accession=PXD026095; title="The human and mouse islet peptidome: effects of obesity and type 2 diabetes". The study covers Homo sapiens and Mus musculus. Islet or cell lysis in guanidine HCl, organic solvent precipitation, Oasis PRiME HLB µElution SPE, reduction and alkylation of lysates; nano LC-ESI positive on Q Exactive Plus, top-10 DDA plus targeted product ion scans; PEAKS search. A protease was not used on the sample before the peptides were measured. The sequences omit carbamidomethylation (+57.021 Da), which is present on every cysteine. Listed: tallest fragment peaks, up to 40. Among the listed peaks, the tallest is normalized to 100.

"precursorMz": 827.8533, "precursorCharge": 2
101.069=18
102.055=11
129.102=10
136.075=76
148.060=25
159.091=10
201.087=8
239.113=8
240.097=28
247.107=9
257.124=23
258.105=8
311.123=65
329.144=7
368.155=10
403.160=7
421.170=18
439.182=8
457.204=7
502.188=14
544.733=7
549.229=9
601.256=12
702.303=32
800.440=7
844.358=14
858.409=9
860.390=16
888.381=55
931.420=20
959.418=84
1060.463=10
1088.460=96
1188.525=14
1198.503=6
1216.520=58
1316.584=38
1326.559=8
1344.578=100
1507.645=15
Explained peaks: 101.069 is Imm-Q, 102.055 is Imm-E, 136.075 is Imm-Y, 148.060 is y1, 159.091 is Imm-W, 201.087 is AE internal, 240.097 is EQ-H2O internal, 257.124 is QQ internal, 258.105 is EQ internal, 311.123 is y2, 329.144 is AEQ internal, 421.170 is y3-H2O, 439.182 is y3, 457.204 is AEQQ internal, 502.188 is b4, 544.733 is b9++, 549.229 is y4-H2O, 601.256 is b5, 702.303 is b6, 860.390 is a7, 888.381 is b7, 931.420 is a8, 959.418 is b8, 1060.463 is a9, 1088.460 is b9, 1188.525 is a10, 1198.503 is b10-H2O, 1216.520 is b10, 1316.584 is a11, 1326.559 is b11-H2O, 1344.578 is b11, 1507.645 is b12
Interpretation: DDDRVTWAEQQYE (almost certain, 99%)
PTMs: none
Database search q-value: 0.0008
Stretches of unproven order: D1-R4